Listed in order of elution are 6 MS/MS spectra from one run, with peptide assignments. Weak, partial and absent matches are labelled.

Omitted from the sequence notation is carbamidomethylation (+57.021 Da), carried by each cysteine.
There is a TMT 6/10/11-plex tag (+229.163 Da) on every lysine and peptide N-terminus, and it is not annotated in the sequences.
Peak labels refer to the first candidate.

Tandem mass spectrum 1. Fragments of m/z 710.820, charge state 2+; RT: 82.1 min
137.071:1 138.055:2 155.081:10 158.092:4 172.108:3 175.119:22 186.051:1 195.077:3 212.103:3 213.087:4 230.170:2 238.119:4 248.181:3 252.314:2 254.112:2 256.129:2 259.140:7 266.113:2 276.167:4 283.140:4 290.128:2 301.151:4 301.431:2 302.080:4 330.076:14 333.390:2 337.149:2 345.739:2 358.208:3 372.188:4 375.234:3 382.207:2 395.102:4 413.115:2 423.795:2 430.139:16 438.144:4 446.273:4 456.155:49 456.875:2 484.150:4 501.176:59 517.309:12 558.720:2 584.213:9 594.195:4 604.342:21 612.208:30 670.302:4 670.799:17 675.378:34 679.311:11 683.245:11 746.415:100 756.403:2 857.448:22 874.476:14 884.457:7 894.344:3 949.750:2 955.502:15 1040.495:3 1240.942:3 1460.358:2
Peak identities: none made
Match: no reliable match

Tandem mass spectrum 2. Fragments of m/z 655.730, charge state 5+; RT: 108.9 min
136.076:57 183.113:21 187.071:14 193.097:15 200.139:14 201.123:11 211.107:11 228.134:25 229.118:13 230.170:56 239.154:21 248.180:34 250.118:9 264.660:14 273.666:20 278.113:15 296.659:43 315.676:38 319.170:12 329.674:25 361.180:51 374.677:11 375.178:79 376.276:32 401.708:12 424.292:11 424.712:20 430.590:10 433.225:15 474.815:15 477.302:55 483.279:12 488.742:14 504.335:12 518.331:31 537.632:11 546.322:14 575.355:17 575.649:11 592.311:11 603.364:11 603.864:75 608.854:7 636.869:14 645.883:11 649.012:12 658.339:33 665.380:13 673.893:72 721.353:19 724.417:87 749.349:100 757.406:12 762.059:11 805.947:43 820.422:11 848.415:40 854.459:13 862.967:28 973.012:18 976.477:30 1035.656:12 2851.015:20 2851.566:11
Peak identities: none made
Match: unknown

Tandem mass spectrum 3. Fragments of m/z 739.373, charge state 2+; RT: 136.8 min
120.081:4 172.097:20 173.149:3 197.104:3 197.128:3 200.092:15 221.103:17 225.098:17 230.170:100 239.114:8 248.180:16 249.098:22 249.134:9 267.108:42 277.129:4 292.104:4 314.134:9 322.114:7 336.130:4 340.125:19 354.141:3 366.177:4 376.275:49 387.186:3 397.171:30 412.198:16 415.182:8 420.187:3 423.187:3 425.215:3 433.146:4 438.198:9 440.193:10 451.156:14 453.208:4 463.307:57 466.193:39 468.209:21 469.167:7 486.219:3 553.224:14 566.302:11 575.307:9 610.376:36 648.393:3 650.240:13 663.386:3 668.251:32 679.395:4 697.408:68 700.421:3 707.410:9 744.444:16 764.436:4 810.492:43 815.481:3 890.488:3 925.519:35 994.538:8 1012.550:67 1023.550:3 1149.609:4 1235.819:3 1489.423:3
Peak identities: none made
Match: unassigned

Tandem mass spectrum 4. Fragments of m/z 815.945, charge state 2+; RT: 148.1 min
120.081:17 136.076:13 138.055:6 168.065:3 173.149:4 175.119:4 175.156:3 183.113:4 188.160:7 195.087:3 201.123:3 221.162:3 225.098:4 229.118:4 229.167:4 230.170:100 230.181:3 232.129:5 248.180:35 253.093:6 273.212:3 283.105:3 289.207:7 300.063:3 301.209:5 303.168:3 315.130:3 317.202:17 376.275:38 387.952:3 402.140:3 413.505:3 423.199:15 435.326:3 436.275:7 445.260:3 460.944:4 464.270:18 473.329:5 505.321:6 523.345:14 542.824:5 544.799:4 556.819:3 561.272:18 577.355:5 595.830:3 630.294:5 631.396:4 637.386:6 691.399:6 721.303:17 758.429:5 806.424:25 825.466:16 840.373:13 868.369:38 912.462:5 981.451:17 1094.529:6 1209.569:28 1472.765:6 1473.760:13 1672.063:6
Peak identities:
120.08	F immonium
230.17	intact tag
289.21	a1+
317.20	b1+
376.28	y1+
436.28	a2+
464.27	b2+
523.35	y2+
577.36	b3+
637.39	y3+
691.40	b4+
806.42	b5+
825.47	y5+
Match: SFLNDSTNFK (99%)

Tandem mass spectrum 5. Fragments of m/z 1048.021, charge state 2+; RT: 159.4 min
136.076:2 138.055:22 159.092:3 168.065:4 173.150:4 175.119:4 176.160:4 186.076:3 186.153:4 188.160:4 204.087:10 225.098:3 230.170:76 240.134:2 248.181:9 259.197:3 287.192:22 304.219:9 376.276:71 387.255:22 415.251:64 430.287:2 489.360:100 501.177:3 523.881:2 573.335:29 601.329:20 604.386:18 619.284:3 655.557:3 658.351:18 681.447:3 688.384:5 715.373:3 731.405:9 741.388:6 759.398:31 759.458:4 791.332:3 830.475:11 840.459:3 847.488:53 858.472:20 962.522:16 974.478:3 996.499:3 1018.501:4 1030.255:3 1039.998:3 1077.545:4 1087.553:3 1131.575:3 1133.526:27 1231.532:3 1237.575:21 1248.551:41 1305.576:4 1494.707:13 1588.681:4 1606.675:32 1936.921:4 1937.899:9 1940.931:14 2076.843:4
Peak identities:
159.09	W immonium
230.17	intact tag
259.20	a1+
287.19	b1+
376.28	y1+
387.26	a2+
415.25	b2+
489.36	y2+
573.34	a3+
601.33	b3+
604.39	y3+
619.28	y8++
658.35	b4+
731.41	a5+
741.39	b5-H2O+
759.40	b5+
830.48	a6+
840.46	b6-H2O+
847.49	y5+
858.47	b6+
962.52	y6+
1018.50	b7+
1077.55	y7+
1133.53	b8+
1231.53	b9-NH3+
1237.58	y8+
1248.55	b9+
1305.58	b10+
1494.71	y11+
1588.68	b12-H2O+
1606.68	b12+
Match: GQWGTVCDDGWDIK (99%)

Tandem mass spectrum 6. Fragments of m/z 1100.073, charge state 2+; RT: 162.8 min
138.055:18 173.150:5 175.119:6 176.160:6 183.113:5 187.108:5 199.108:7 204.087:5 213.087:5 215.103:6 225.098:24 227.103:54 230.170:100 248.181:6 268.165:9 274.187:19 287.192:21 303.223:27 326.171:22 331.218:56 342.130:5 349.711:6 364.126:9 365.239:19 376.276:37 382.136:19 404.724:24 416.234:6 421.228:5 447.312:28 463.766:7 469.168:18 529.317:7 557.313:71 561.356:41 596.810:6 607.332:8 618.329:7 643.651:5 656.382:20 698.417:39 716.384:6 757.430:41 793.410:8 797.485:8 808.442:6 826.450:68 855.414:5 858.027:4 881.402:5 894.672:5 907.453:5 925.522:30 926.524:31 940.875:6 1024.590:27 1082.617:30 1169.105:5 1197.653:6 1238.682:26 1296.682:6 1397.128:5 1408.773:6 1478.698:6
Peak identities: none made
Match: no reliable match

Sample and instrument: Species: Homo sapiens. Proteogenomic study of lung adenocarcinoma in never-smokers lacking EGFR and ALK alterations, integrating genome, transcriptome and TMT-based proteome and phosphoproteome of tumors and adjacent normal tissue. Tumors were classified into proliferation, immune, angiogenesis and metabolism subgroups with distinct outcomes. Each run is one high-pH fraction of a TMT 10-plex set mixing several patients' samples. Protein cleavage by trypsin. Measured on Q Exactive (HCD).